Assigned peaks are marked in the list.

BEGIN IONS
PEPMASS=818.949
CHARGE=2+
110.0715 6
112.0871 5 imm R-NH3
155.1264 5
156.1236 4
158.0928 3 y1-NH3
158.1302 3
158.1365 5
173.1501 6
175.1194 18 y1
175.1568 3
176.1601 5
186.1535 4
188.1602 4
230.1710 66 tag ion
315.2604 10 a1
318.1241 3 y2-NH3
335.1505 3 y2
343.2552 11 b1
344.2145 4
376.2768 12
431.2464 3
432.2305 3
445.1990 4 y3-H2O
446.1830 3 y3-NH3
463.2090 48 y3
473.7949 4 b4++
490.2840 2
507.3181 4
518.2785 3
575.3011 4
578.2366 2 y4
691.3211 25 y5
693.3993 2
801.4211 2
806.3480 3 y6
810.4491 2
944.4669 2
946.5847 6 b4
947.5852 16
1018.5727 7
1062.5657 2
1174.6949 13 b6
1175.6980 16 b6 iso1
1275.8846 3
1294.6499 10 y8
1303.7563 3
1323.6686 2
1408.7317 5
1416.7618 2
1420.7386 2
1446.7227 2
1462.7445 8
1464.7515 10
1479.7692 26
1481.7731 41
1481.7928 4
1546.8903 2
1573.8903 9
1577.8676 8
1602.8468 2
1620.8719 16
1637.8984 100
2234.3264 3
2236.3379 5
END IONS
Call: (tmt)-IMK(tmt)DLDQC(cam)R [99%]
Elemental formula: C63[13C]8H123N17[15N]2O20S2
Monoisotopic mass: 1635.8842 Da
Share of listed intensity explained: 41%
Cleavages seen: 7 of 8
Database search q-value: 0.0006
Protein match: Protein S100-A10 (S100A10, P60903)
Residues whose order the peaks leave open: M2-K3

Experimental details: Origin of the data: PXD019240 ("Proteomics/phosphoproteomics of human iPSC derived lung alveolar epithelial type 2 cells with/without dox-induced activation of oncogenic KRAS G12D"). The sample was sourced from Homo sapiens. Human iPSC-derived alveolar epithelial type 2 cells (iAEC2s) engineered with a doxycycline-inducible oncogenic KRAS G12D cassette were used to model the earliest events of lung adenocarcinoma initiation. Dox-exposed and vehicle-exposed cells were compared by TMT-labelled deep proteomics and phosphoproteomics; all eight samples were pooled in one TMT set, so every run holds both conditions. Conditions of this sample: strain: iPSC line with NKX2-1 GFP and SFTPC tdTomato reporters; material: iPSC-derived alveolar epithelial type 2 cells; genotype: doxycycline-inducible KRAS G12D in AAVS1; extract: whole proteome; tmt mix: doxycycline vs vehicle. Digestion protease: trypsin. For these measurements the instrument was Q Exactive HF-X. Multiply charged fragments may be listed at their singly charged m/z, since the data were charge-deconvoluted.